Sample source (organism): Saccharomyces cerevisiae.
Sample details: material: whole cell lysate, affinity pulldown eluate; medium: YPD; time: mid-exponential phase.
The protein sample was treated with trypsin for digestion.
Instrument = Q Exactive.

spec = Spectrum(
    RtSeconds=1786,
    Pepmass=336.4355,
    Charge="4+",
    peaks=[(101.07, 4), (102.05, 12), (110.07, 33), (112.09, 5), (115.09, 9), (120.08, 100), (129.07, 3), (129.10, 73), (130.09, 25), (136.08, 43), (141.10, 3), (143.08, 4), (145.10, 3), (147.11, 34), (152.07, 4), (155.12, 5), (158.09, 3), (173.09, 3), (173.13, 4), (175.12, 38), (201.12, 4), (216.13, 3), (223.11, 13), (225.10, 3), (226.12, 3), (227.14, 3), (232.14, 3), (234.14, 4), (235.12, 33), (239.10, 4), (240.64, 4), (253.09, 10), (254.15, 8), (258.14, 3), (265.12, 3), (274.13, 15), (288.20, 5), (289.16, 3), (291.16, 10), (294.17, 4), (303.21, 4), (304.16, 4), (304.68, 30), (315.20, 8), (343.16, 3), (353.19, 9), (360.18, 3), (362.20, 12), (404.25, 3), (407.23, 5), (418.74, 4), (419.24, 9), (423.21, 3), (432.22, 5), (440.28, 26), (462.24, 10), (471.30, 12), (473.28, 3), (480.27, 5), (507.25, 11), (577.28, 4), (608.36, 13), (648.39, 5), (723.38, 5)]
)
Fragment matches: {"imm. H": 110.07, "imm. R-NH3": 112.09, "imm. F": 120.08, "y1-H2O": 129.10, "y1-NH3": 130.09, "b3-H2O++": 143.08, "y1": 147.11, "y2-NH3": 201.12, "b2": 216.13, "internal-DH-CO": 225.10, "internal-DH": 253.09, "internal-HR": 294.17, "y5++": 304.68, "y3": 315.20, "b4-NH3": 343.16, "y6-H2O++": 353.19, "b4": 360.18, "y6++": 362.20, "y7++": 418.74, "y4": 471.30, "b5": 507.25, "y5": 608.36, "y6": 723.38}
Proposed peptides: {"KSSGFIDHRPAK": "99%"}
Mods: none | Chemical formula: C59H95N19O17 | Error: -1.8 ppm | Intensity explained: 55% | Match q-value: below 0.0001 | Source protein: Probable ATP-dependent RNA helicase DHR1 (ECM16, Q04217) | Location: 208-219